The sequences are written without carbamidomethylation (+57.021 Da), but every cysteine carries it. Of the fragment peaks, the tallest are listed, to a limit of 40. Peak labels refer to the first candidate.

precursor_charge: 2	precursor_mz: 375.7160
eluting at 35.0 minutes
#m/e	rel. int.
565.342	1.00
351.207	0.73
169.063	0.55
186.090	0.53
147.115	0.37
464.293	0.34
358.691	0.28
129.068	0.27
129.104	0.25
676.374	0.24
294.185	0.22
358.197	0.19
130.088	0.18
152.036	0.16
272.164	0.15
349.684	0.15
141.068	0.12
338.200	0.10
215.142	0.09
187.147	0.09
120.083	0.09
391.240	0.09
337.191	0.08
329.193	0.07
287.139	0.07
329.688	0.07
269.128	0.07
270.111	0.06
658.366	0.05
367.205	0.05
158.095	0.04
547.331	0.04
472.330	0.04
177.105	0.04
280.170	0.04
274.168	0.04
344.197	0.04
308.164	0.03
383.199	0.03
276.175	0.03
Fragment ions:
y5 565.34
y3 351.21
b2-NH3 169.06
b2 186.09
y1 147.12
y4 464.29
y1-H2O 129.10
y6-NH3 676.37
y2 294.19
y1-NH3 130.09
int. TLG 272.16
y6-H2O^2+ 338.20
int. TL 215.14
int. TL-CO 187.15
imm. F 120.08
b3 287.14
b3-H2O 269.13
b3-NH3 270.11
p-NH3^2+ 367.21
a2 158.10
y5-H2O 547.33
y5-H2O^2+ 274.17
b4-NH3 383.20
y2-H2O 276.18
Possible sequences:
1. GQTLGFK [confident, 99%]
Modified residues: none | Formula: C34H55N9O10 | Calculated mass: 749.4072 Da | Mass error: +13.7 ppm | Matched intensity: 76% | Cleavages seen: 5 of 6 | Taxon: Carnobacterium maltaromaticum

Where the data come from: Experimental condition: material: bacterial cells; medium: meat simulation medium; time: exponential growth phase. Digestion protease: trypsin. Data were collected with HCD fragmentation on Q Exactive HF-X.